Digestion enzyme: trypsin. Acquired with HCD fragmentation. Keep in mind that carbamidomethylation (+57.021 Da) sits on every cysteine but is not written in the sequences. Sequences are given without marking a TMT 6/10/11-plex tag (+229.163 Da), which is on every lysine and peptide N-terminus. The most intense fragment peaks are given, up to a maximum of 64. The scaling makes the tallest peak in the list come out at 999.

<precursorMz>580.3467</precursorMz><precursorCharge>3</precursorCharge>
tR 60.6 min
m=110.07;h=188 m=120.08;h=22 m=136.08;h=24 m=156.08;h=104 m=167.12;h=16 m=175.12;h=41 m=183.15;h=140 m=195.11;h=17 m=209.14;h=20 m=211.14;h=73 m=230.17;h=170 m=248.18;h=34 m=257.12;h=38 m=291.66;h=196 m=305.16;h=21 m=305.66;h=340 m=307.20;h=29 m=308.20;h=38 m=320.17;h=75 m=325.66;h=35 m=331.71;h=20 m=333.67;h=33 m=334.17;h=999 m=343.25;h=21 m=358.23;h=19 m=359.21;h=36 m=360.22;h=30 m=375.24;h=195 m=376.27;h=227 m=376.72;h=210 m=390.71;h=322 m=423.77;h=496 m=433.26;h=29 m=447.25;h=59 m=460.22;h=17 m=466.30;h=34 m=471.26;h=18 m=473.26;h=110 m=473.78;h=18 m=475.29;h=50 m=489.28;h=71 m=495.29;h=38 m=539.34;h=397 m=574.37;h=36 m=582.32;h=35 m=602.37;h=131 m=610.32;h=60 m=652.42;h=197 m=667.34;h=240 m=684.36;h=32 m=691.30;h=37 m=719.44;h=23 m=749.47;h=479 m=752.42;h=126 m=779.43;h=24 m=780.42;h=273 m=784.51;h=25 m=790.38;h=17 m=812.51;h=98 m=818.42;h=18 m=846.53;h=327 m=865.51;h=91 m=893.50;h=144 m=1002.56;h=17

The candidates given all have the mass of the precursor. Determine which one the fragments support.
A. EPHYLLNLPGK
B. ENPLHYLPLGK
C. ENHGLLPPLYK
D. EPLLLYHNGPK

Chosen: C (ENHGLLPPLYK). b and y ions matched to peaks: 2 for A, 3 for B, 17 for C and 2 for D.

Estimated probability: 99%
Explained peaks: 110.07 (imm(H)) | 136.08 (imm(Y)) | 167.12 (PP-CO internal) | 183.15 (LP-CO internal) | 195.11 (PP internal) | 211.14 (LP internal) | 230.17 (tag ion) | 305.66 (b3++) | 308.20 (LPP internal) | 325.66 (b4-NH3++) | 334.17 (b4++) | 359.21 (b1) | 375.24 (y4++) | 376.27 (y1) | 390.71 (b5++) | 423.77 (y5++) | 447.25 (b6++) | 471.26 (PPLY internal) | 473.26 (b2) | 539.34 (y2) | 582.32 (a3) | 610.32 (b3) | 652.42 (y3) | 667.34 (b4) | 749.47 (y4) | 752.42 (a5) | 780.42 (b5) | 846.53 (y5) | 865.51 (a6) | 893.50 (b6)